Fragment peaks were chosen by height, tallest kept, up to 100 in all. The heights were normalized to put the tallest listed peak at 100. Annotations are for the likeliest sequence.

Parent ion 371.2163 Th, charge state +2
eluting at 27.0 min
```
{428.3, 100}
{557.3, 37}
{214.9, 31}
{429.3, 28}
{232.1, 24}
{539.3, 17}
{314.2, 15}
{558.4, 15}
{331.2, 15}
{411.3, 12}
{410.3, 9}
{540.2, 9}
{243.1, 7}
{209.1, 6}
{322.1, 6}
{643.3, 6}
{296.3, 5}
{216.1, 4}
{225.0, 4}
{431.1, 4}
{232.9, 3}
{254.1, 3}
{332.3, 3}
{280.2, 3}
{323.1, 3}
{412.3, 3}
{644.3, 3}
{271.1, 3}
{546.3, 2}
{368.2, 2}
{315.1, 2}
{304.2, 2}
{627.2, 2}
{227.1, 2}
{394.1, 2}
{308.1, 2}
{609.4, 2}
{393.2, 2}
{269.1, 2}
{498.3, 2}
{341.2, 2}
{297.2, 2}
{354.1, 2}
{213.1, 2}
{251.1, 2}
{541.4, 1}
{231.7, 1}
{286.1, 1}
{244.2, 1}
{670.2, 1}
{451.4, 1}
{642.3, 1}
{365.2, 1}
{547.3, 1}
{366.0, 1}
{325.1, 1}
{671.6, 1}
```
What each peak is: 232.1 y2; 331.2 y3; 428.3 y4; 214.9 y4(2+); 557.3 y5; 314.2 b3; 410.3 y4-18; 296.3 b3-18; 411.3 b4 or y4-17; 539.3 y5-18 or a6; 429.3 y4 13C; 558.4 y5 13C
Potential peptides:
#1 ALEPVGR, probability 0.99
PTMs: none
Formula: C32H56N10O10
Calculated mass: 740.4181 Da
Error: -0.1 ppm
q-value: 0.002
Termini: one end was not made by the enzyme
Residues whose order the peaks leave open: A1-L2, G6-R7

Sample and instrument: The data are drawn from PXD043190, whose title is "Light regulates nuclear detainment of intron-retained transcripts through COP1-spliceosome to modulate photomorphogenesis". The sample was obtained from Arabidopsis thaliana. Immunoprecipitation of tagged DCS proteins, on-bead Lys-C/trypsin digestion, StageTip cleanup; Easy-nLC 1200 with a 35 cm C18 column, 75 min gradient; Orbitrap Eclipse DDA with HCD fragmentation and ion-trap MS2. Sample details: genotype: DCS6 overexpression (YFP tag); treatment: immunoprecipitation bait DCS6 (YFP tag). Digestion was done with trypsin. MS2 fragmentation method: HCD. Fragment tolerance: 0.5 m/z.